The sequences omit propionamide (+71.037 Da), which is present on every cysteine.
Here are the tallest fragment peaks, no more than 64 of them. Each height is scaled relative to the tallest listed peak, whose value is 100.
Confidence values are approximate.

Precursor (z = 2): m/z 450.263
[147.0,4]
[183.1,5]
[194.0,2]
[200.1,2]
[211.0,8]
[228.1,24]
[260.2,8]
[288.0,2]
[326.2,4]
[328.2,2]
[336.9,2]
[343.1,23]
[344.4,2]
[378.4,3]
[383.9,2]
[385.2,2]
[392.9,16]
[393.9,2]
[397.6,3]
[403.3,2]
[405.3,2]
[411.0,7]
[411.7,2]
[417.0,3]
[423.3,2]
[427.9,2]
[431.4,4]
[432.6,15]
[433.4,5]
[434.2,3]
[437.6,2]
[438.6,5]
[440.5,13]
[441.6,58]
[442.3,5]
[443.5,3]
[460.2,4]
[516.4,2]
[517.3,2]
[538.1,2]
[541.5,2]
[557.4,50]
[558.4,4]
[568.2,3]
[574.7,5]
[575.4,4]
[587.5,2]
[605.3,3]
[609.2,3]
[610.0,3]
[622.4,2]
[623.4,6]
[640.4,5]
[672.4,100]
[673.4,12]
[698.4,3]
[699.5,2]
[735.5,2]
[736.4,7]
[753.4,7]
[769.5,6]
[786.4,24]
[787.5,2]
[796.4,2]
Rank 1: LNDPSIIK
P(correct): 0.99
Also possible: none
Mods: none; Molecular formula: C40H70N10O13; Calculated monoisotopic mass: 898.5124 Da; Explained intensity: 69%; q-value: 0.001; Observed mass: 898.511 Da
Annotated peaks: 147.0 is y1 | 200.1 is a2 | 211.0 is b2-NH3 | 228.1 is b2 | 260.2 is y2 | 326.2 is b3-NH3 | 343.1 is b3 | 441.6 is p-H2O 2+ | 442.3 is y4-H2O | 557.4 is y5 | 558.4 is y5 isotope | 622.4 is b6-H2O | 640.4 is b6 | 672.4 is y6 | 673.4 is y6 isotope | 736.4 is b7-NH3 | 753.4 is b7 | 769.5 is y7-NH3 | 786.4 is y7 | 787.5 is y7 isotope

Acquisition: Sample conditions: run type: fraction series; organism: Methanosaeta and Candidatus Velamenicoccus archaeovorus (enrichment culture); material: cells; medium: methanogenic medium with limonene as carbon source; extract: 10 000 S pellet (10kS cells); fraction: gel slice 02. Protein digestion was performed with trypsin. Instrument: LTQ Orbitrap Velos (fragmentation by CID). Expect fragment mass errors of up to 0.5 m/z.